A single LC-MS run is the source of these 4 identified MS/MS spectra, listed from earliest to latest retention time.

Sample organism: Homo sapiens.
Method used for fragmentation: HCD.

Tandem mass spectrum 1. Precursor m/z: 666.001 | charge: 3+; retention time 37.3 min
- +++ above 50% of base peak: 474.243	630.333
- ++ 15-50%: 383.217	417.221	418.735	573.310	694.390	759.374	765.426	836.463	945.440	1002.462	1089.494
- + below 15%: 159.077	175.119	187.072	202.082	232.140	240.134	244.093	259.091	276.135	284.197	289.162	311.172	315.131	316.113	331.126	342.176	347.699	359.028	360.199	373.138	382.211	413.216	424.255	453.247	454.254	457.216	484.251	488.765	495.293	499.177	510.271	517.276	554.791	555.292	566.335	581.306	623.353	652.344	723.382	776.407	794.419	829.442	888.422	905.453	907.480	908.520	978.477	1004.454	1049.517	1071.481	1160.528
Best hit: LPAAAAAGAAAASGGEEGVGGAGGR (very high)
Protein's organism: Homo sapiens
Ion assignments:
| m/z | ion |
|---|---|
| 175.119 | y1 |
| 232.140 | y2 |
| 289.162 | y3 |
| 360.199 | y4 |
| 417.221 | y5 |
| 474.243 | y6 |
| 573.310 | y7 |
| 630.333 | y8 |
| 759.374 | y9 |
| 888.422 | y10 |
| 945.440 | y11 |
| 1002.462 | y12 |
| 1089.494 | y13 |
| 1160.528 | y14 |
| 424.255 | b5 |
| 495.293 | b6 |
| 566.335 | b7 |
| 623.353 | b8 |
| 694.390 | b9 |
| 765.426 | b10 |
| 836.463 | b11 |
| 457.216 | y6-NH3 |
| 1071.481 | y13-H2O |
| 159.077 | int(AS) |
| 187.072 | int(GE) |
| 202.082 | int(SGG) |
| 240.134 | int(PAA) |
| 244.093 | int(GGE) |
| 259.091 | int(EE) |
| 311.172 | int(PAAA) |
| 316.113 | int(GEE) |
| 331.126 | int(SGGE) |
| 373.138 | int(GGEE) |
| 382.211 | int(PAAAA) |
| 453.247 | int(PAAAAA) |

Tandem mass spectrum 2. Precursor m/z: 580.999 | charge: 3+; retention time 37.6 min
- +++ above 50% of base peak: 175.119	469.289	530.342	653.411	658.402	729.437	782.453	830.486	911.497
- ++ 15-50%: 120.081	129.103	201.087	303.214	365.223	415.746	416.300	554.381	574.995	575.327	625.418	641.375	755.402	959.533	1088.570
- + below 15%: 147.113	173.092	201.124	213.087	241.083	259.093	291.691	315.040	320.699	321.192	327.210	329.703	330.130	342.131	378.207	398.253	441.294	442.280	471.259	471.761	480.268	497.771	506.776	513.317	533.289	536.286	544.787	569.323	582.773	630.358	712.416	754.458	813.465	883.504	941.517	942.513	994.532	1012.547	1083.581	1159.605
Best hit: RIQALAEETAQNLKR (very high)
Protein's organism: Homo sapiens
Ion assignments:
| m/z | ion |
|---|---|
| 175.119 | y1 |
| 303.214 | y2 |
| 416.300 | y3 |
| 530.342 | y4 |
| 658.402 | y5 |
| 329.703 | y5++ |
| 729.437 | y6 |
| 365.223 | y6++ |
| 830.486 | y7 |
| 415.746 | y7++ |
| 959.533 | y8 |
| 480.268 | y8++ |
| 1088.570 | y9 |
| 544.787 | y9++ |
| 1159.605 | y10 |
| 398.253 | b3 |
| 469.289 | b4 |
| 291.691 | b5++ |
| 653.411 | b6 |
| 327.210 | b6++ |
| 782.453 | b7 |
| 911.497 | b8 |
| 1012.547 | b9 |
| 506.776 | b9++ |
| 1083.581 | b10 |
| 513.317 | y4-NH3 |
| 641.375 | y5-NH3 |
| 321.192 | y5-NH3++ |
| 712.416 | y6-NH3 |
| 813.465 | y7-NH3 |
| 941.517 | y8-H2O |
| 471.259 | y8-H2O++ |
| 994.532 | b9-H2O |
| 497.771 | b9-H2O++ |
| 533.289 | b10-H2O++ |
| 441.294 | a4 |
| 625.418 | a6 |
| 754.458 | a7 |
| 883.504 | a8 |
| 574.995 | prec-H2O+++ |
| 173.092 | int(TA) |
| 201.087 | int(AE) |
| 241.083 | int(EE-H2O) |
| 259.093 | int(EE) |
| 330.130 | int(AEE) |
| 575.327 | prec-H2O+++ 13C |
| 942.513 | y8-H2O 13C |

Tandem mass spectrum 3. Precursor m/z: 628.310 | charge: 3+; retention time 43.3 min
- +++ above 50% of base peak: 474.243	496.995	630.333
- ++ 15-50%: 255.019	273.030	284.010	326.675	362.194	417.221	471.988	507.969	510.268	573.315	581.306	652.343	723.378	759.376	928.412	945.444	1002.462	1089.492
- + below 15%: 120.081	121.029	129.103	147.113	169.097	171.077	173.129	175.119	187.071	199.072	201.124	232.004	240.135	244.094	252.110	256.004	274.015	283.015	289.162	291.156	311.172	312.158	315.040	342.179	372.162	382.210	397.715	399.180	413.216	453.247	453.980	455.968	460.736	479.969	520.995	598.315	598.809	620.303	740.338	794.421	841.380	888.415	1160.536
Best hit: PAAAAAGAAAASGGEEGVGGAGGR (very high)
Protein's organism: Homo sapiens
Ion assignments:
| m/z | ion |
|---|---|
| 175.119 | y1 |
| 289.162 | y3 |
| 417.221 | y5 |
| 474.243 | y6 |
| 573.315 | y7 |
| 630.333 | y8 |
| 759.376 | y9 |
| 888.415 | y10 |
| 945.444 | y11 |
| 1002.462 | y12 |
| 1089.492 | y13 |
| 1160.536 | y14 |
| 169.097 | b2 |
| 240.135 | b3 |
| 311.172 | b4 |
| 382.210 | b5 |
| 453.247 | b6 |
| 510.268 | b7 |
| 581.306 | b8 |
| 652.343 | b9 |
| 723.378 | b10 |
| 794.421 | b11 |
| 928.412 | y11-NH3 |
| 187.071 | int(GE) |
| 244.094 | int(GGE) |

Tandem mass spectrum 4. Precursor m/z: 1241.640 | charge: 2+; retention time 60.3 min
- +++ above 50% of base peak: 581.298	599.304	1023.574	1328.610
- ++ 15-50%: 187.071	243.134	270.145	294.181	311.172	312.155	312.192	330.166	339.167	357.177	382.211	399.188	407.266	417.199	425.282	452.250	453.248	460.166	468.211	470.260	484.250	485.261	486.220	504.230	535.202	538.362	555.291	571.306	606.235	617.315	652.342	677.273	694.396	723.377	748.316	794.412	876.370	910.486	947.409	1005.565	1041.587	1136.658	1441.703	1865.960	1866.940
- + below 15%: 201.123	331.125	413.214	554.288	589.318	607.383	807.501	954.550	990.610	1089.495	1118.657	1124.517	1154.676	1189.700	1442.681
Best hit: SSLESIPLTLLPAAAAAGAAAASGGEEG (high)
Protein's organism: Homo sapiens
Ion assignments:
| m/z | ion |
|---|---|
| 535.202 | y6 |
| 606.235 | y7 |
| 677.273 | y8 |
| 748.316 | y9 |
| 876.370 | y11 |
| 947.409 | y12 |
| 1089.495 | y14 |
| 1328.610 | y17 |
| 1441.703 | y18 |
| 1865.960 | y22 |
| 417.199 | b4 |
| 504.230 | b5 |
| 617.315 | b6 |
| 1041.587 | b10 |
| 1154.676 | b11 |
| 187.071 | y2-H2O |
| 270.145 | b3-H2O |
| 399.188 | b4-H2O |
| 486.220 | b5-H2O |
| 599.304 | b6-H2O |
| 910.486 | b9-H2O |
| 1023.574 | b10-H2O |
| 1136.658 | b11-H2O |
| 589.318 | a6 |
| 201.123 | int(SL) |
| 243.134 | int(LE) |
| 294.181 | int(PLT-H2O) |
| 311.172 | int(PAAA) |
| 312.155 | int(SLE-H2O) |
| 312.192 | int(PLT) |
| 330.166 | int(SLE) |
| 331.125 | int(SGGE) |
| 382.211 | int(PAAAA) |
| 453.248 | int(PAAAAA) |
| 538.362 | int(PLTLL) |